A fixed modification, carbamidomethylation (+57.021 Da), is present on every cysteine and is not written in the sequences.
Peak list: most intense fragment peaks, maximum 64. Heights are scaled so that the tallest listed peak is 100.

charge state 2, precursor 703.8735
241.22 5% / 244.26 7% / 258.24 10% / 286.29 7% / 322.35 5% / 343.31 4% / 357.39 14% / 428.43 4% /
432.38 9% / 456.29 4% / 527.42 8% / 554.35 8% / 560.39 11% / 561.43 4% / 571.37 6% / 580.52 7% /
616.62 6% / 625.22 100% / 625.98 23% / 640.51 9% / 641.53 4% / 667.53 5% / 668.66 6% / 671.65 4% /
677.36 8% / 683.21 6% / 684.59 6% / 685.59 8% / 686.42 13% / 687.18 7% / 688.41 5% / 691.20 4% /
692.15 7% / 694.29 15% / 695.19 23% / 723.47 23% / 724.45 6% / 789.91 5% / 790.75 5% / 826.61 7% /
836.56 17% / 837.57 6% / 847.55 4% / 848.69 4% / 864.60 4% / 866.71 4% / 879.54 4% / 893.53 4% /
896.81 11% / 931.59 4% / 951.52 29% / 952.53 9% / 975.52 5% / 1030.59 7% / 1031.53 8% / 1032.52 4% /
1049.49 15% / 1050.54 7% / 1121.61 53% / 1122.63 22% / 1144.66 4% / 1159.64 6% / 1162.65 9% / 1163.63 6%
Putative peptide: WVGLDLYQGTVR
Posterior probability: 0.99
Mods: none; Chemical formula: C65H99N17O18; Observed mass: 1405.732 Da; Order not shown by the fragments: W1-V2, G9-R12
Explained peaks:
432.38	y4
560.39	y5
723.47	y6
836.56	y7
951.52	y8
1121.61	y10
286.29	b2
343.31	b3
456.29	b4
571.37	b5
684.59	b6
847.55	b7
975.52	b8
357.39	y3-H2O
554.35	b5-NH3
258.24	a2
428.43	a4
695.19	precursor-H2O²⁺
724.45	y6 M+1
837.57	y7 M+1
952.53	y8 M+1
1122.63	y10 M+1

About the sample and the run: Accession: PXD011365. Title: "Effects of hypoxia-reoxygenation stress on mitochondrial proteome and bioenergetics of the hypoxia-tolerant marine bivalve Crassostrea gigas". Material from Magallana gigas was analysed. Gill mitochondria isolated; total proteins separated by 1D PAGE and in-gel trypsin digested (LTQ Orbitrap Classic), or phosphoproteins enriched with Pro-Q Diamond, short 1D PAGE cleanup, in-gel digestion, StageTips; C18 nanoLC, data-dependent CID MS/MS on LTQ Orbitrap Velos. Conditions of this sample: material: gill mitochondria; extract: phosphoprotein-enriched mitochondrial proteins. Cleavage enzyme: trypsin. Fragment m/z values are accurate only to about 0.5.